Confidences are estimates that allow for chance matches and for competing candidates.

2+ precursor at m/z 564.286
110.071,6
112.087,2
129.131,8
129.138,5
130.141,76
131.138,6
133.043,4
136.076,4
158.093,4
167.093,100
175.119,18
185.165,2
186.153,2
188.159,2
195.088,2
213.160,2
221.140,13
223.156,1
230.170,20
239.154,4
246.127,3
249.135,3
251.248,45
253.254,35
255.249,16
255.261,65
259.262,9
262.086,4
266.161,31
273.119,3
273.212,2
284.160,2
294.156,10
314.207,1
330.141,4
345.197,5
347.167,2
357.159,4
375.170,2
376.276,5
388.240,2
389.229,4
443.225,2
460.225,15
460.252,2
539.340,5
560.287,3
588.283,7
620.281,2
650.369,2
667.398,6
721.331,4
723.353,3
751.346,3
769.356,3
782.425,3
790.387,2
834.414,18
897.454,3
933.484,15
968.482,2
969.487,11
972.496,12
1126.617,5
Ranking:
- (cam)-HVLTC(cam)LGDR (possible, 55%)
- H(cam)VLTC(cam)LGDR (unlikely, 30%)
The fragments leave the site open.
Protein: Sulfhydryl light chain (MGAL_10B060016, A0A8B6FY03)
Protein positions: 108-116
Taxon: Mytilus galloprovincialis
Observed mass: 1126.557 Da
Assigned peaks (top candidate):
175.119 → y1
347.167 → y3
460.252 → y4
620.281 → y5
721.331 → y6
834.414 → y7
933.484 → y8
195.088 → b1
294.156 → b2
158.093 → y1-NH3
273.119 → y2-NH3
330.141 → y3-NH3
443.225 → y4-NH3
389.229 → b3-H2O
167.093 → a1
266.161 → a2
314.207 → VLT internal
357.159 → LTC(cam)-H2O internal
375.170 → LTC(cam) internal
110.071 → imm(H)
112.087 → imm(R-NH3)
133.043 → imm(C(cam))

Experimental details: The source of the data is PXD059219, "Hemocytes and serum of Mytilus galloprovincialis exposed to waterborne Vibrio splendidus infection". This one is from Mytilus galloprovincialis. Conditions of this sample: run type: fraction series; material: hemocytes; tmt mix: 5 control and 5 Vibrio splendidus infected pools; fraction: high pH fraction 2. The proteins were cleaved with trypsin. Measured on LTQ Orbitrap Elite.